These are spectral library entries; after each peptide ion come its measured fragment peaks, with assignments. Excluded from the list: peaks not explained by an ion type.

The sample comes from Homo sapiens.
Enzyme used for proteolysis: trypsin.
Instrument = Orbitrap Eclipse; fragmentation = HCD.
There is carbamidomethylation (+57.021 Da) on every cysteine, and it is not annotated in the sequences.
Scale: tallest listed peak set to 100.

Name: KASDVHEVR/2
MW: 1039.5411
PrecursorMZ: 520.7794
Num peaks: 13
175.119 40 y1
270.651 15 y4++
274.188 75 y2
403.227 17 y3
421.211 28 y7++
456.731 39 y8++
511.776 33 p-H2O++
512.271 43 p-NH3++
540.293 53 y4
639.352 60 y5
754.382 22 y6
841.415 84 y7
912.458 100 y8
Confidence: near certain, 99%

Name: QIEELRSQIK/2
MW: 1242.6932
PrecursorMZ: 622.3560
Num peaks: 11
129.102 100 y1-H2O
130.086 12 y1-NH3
147.113 27 y1
214.156 30 a2
613.358 84 p-H2O++
744.471 12 y6
856.484 20 y7-NH3
873.519 13 y7
1002.558 95 y8
1097.602 9 b9
1115.622 9 y9
Confidence: near certain, 99%

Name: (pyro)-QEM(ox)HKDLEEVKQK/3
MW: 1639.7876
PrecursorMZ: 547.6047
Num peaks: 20
129.101 100 y1-H2O
130.086 21 y1-NH3
147.112 28 y1
257.163 13 y2-H2O
258.145 18 y2-NH3
275.170 15 y2
384.655 20 b6++
403.268 15 y3
437.260 17 y7++
441.196 12 b7++
502.340 16 y4
526.272 89 p-CH4SO+++
541.600 53 p-H2O+++
558.818 14 y9++
570.228 11 b9++
631.380 28 y5
747.841 12 b12++
756.864 11 y12-NH3++
760.415 15 y6
768.291 12 b6
Confidence: near certain, 98%